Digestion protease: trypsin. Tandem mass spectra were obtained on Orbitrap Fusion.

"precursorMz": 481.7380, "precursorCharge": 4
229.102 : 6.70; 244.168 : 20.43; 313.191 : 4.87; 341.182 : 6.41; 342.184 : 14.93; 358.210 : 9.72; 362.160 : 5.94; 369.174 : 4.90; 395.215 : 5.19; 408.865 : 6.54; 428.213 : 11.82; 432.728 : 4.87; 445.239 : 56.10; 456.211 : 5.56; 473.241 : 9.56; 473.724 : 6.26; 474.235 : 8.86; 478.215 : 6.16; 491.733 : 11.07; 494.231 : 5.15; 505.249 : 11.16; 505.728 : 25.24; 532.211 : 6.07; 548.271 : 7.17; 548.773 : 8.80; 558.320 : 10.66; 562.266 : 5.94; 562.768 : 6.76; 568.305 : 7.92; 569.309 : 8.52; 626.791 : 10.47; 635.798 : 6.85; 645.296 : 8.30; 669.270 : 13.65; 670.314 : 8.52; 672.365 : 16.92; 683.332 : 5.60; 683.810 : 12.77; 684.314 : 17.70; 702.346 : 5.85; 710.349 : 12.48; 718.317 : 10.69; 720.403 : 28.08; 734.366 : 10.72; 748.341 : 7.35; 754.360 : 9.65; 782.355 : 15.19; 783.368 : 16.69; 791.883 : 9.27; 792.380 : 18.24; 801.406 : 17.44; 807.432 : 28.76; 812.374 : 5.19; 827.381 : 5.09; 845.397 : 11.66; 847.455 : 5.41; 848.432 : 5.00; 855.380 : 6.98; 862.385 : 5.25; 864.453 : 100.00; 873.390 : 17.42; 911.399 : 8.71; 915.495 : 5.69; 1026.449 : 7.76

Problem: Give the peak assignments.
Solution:
ion	m/z
y2	244.168
y3	358.210
y4	445.239
y5	558.320
y6	672.365
y7	801.406
y13^2	710.349
y14^2	791.883
y15^2	848.432
b2	229.102
b3	342.184
b4	505.249
b5	562.266
b8	873.390
b9^2	505.728
b11^2	626.791
b12^2	683.810
b12^3	456.211
y3-NH3	341.182
y4-NH3	428.213
y14-NH3^2	783.368
b7-H2O	718.317
b8-H2O	855.380
a8	845.397
int. HIEN	494.231
b12^2 isotope	684.314

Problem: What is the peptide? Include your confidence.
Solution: PMLYGSSHHIENISNPK
Match confidence: 99%
Next best: none

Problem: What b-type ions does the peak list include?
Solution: b2, b3, b4, b5, b8, b9, b11 and b12.

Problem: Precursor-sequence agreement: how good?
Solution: Calculation gives m/z 481.7400, hence an error of -4.1 ppm.

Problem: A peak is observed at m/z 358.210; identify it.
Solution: Ion y3 is the peak at m/z 358.210: the last 3 residues (NPK), charge 1+.

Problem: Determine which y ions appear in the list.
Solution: y2, y3, y4, y5, y6, y7, y13, y14 and y15.